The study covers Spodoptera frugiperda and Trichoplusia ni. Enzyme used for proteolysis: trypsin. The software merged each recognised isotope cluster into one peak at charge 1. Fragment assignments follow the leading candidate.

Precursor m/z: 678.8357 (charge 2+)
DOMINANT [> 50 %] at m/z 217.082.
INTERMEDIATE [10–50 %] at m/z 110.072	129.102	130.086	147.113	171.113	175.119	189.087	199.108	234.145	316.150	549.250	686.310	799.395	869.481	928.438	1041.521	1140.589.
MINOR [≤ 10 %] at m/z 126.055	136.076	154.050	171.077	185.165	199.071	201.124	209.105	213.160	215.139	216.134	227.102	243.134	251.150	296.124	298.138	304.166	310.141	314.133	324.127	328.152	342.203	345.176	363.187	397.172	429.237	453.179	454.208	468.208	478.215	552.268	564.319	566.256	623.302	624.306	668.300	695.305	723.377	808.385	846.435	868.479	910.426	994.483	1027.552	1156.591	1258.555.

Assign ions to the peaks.
147.113 -> y1 +K, 234.145 -> y2 +S, 363.187 -> y3 +E, 478.215 -> y4 +D, 549.250 -> y5 +A, 686.310 -> y6 +H, 799.395 -> y7 +L, 928.438 -> y8 +E, 1041.521 -> y9 +L, 1140.589 -> y10 +V, 217.082 -> b2 +SE, 316.150 -> b3 +V, 429.237 -> b4 +L, 994.483 -> b9, 129.102 -> y1-H2O, 130.086 -> y1-NH3, 216.134 -> y2-H2O, 345.176 -> y3-H2O, 668.300 -> y6-H2O, 910.426 -> y8-H2O, 199.071 -> b2-H2O, 298.138 -> b3-H2O, 189.087 -> a2, 185.165 -> int(VL-CO), 209.105 -> int(HA), 213.160 -> int(VL), 215.139 -> int(LE-CO), 243.134 -> int(LE), 251.150 -> int(LH), 342.203 -> int(EVL), 110.072 -> immonium H

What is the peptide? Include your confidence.
SEVLELHADESK
Assignment confidence: 99%

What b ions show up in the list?
b2, b3, b4 and b9.

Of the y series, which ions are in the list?
y1, y2, y3, y4, y5, y6, y7, y8, y9 and y10.